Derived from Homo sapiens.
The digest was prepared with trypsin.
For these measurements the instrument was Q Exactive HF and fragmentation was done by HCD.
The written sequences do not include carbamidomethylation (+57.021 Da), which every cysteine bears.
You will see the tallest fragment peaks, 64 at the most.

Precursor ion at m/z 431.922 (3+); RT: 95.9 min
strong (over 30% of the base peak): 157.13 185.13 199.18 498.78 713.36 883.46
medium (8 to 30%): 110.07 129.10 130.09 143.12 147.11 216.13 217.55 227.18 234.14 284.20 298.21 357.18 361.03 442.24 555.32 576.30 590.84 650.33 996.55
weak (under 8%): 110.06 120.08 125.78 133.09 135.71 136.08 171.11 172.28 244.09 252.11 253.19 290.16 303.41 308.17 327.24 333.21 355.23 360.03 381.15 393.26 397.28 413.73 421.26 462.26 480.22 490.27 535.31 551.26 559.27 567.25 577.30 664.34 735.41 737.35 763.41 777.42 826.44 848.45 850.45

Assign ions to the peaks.
147.11 → y1 +K
234.14 → y2 +S
333.21 → y3 +V
462.26 → y4 +E
576.30 → y5 +N
713.36 → y6 +H
357.18 → y6 2+
826.44 → y7 +I
413.73 → y7 2+
883.46 → y8 +G
442.24 → y8 2+
996.55 → y9 +L
498.78 → y9 2+
555.32 → y10 2+ +I
590.84 → y11 2+ +A
185.13 → b2 +LA
298.21 → b3 +I
129.10 → y1-H2O
130.09 → y1-NH3
216.13 → y2-H2O
559.27 → y5-NH3
157.13 → a2
143.12 → internal LG-CO
171.11 → internal LG
199.18 → internal IL-CO
227.18 → internal IL
244.09 → internal NE
252.11 → internal HN
284.20 → internal ILG
308.17 → internal GIH
355.23 → internal AILG
381.15 → internal HNE
397.28 → internal ILGI
421.26 → internal LGIH
480.22 → internal HNEV
110.07 → Imm-H

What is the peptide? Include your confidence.
LAILGIHNEVSK
Conf.: secure
Could also be: -

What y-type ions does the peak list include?
y1, y2, y3, y4, y5, y6, y7, y8, y9, y10 and y11.